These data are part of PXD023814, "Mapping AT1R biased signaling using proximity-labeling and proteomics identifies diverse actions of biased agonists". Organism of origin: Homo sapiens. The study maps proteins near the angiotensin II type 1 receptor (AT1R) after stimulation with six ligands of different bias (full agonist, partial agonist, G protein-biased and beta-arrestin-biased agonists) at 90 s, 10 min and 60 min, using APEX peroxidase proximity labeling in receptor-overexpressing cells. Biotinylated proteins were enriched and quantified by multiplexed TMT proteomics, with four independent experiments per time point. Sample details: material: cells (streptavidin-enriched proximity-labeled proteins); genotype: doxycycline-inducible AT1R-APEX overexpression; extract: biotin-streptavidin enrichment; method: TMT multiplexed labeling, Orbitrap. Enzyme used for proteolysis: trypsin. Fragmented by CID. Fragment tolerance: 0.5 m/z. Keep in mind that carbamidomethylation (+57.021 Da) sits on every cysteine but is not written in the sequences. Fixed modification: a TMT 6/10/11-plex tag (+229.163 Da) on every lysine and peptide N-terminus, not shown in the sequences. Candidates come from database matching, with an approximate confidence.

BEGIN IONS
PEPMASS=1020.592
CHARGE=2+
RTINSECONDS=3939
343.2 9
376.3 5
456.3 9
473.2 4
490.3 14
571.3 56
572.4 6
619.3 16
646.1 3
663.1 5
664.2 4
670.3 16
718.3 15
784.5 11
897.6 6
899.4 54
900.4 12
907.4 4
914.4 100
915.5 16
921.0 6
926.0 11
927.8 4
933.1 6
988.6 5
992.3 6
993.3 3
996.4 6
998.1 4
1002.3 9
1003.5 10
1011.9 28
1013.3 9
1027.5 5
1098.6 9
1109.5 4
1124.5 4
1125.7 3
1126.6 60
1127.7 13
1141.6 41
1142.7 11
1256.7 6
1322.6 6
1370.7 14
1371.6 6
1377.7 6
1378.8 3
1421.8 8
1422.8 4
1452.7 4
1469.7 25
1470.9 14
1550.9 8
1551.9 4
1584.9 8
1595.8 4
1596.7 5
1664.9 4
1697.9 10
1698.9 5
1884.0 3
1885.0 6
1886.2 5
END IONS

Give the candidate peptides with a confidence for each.
1. ILDVNDNIPVVENK (99%)

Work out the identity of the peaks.
376.3 -> y1 +K; 490.3 -> y2 +N; 619.3 -> y3 +E; 718.3 -> y4 +V; 914.4 -> y6 +PV; 1027.5 -> y7 +I; 1141.6 -> y8 +N; 1256.7 -> y9 +D; 1370.7 -> y10 +N; 1469.7 -> y11 +V; 1584.9 -> y12 +D; 1697.9 -> y13 +L; 343.2 -> b1 +I; 456.3 -> b2 +L; 571.3 -> b3 +D; 670.3 -> b4 +V; 784.5 -> b5 +N; 899.4 -> b6 +D; 1126.6 -> b8 +NI; 1322.6 -> b10 +PV; 1421.8 -> b11 +V; 1550.9 -> b12 +E; 1664.9 -> b13 +N; 473.2 -> y2-NH3; 1452.7 -> y11-NH3; 996.4 -> b7-NH3; 1109.5 -> b8-NH3; 1098.6 -> a8; 572.4 -> b3 M+1; 900.4 -> b6 M+1; 915.5 -> y6 M+1; 1127.7 -> b8 M+1; 1142.7 -> y8 M+1; 1371.6 -> y10 M+1; 1422.8 -> b11 M+1; 1470.9 -> y11 M+1; 1551.9 -> b12 M+1; 1698.9 -> y13 M+1

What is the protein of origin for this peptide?
Desmoglein-2 (DSG2, Q14126), residues 262 to 275.

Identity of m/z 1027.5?
m/z 1027.5, ion y7, the last 7 residues (IPVVENK), charge 1+.